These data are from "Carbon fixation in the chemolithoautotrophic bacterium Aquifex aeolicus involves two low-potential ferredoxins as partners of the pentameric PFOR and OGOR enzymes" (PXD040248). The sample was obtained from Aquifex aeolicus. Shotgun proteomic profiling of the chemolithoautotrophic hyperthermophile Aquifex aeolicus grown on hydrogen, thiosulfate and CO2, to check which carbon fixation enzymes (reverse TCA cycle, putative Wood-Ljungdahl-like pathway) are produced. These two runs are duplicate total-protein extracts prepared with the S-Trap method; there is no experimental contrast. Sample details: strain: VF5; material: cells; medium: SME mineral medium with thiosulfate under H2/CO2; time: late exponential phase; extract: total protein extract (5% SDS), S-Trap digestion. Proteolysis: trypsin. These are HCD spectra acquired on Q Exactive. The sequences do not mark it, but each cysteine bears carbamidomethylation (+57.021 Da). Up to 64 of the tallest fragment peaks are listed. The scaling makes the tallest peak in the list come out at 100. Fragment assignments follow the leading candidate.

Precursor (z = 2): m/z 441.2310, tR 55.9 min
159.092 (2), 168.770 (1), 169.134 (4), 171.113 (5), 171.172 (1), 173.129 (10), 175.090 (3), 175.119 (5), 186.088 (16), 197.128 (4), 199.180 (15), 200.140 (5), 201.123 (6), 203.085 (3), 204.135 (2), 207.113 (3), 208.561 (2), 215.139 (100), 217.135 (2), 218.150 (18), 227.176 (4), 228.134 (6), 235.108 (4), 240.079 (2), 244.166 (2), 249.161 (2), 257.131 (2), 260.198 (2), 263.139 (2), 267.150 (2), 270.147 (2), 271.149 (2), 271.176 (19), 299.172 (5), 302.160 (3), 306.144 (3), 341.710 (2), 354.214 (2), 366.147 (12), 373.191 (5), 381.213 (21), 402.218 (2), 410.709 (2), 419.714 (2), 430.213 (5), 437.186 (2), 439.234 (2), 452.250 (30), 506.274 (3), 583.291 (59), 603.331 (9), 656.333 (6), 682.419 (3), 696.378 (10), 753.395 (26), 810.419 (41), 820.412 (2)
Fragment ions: 218.150: y2+ +AK, 381.213: y3+ +Y, 452.250: y4+ +A, 583.291: y5+ +M, 696.378: y6+ +L, 753.395: y7+ +G, 810.419: y8+ +G, 186.088: b3+ +AGG, 299.172: b4+ +L, 430.213: b5+ +M, 200.140: y2-H2O+, 201.123: y2-NH3+, 271.176: a4+, 402.218: a5+, 171.113: GL internal, 175.090: MA-CO internal, 203.085: MA internal, 207.113: AY-CO internal, 228.134: GGL internal, 235.108: AY internal, 306.144: AYA internal, 366.147: MAY internal, 373.191: GLMA internal, 437.186: MAYA internal
First choice: AGGLMAYAK
Confidence in the match: confident, 99%
Mods: none | Monoisotopic mass: 880.4477 Da | Precursor error: -0.3 ppm | Matched intensity: 60% | Bonds covered: 7 of 8 | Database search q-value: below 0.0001 | Protein match: 3-isopropylmalate dehydratase small subunit (leuD, O67399) | Location: 154-162 | Protein's organism: Aquifex aeolicus | Precursor neutral mass: 880.447 Da